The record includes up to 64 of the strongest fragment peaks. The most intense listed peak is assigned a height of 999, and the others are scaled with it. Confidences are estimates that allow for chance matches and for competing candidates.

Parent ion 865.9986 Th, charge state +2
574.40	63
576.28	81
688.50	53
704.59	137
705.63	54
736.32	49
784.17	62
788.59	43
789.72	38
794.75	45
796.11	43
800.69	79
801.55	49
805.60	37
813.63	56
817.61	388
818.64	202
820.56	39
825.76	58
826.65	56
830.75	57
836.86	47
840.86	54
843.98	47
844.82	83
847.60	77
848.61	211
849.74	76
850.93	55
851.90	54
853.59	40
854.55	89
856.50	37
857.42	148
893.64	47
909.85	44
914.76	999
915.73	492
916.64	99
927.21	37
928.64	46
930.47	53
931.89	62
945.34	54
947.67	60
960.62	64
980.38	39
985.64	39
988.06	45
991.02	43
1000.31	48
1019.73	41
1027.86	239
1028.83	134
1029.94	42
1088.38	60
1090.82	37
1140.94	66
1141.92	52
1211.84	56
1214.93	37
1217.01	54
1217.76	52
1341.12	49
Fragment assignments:
m/z 914.76: y8
m/z 1027.86: y9 +L
m/z 1140.94: y10 +I
m/z 704.59: b6
m/z 574.40: b5-NH3
m/z 817.61: y7 or b7
m/z 857.42: prec-H2O²⁺
m/z 705.63: b6 M+1
m/z 915.73: y8 M+1
m/z 1028.83: y9 M+1
Rank 1: QYVEAILPPFTALLR, 98%
PTMs: none
Formula: C83H131N19O21
Calculated mass: 1729.9767 Da
Error: +3.4 ppm
Neutral mass: 1729.983 Da
Order not shown by the fragments: Q1-A5, P8-R15

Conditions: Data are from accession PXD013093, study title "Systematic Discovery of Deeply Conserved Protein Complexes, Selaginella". The sample was prepared from Selaginella moellendorffii. Experimental condition: run type: fraction series; material: green tissue; extract: native protein extract, size exclusion chromatography; fraction: SEC fraction 12. Cleavage enzyme: trypsin. What were the spectra measured on? Orbitrap Fusion Lumos. MS2 resolution: low (0.5 m/z tolerance).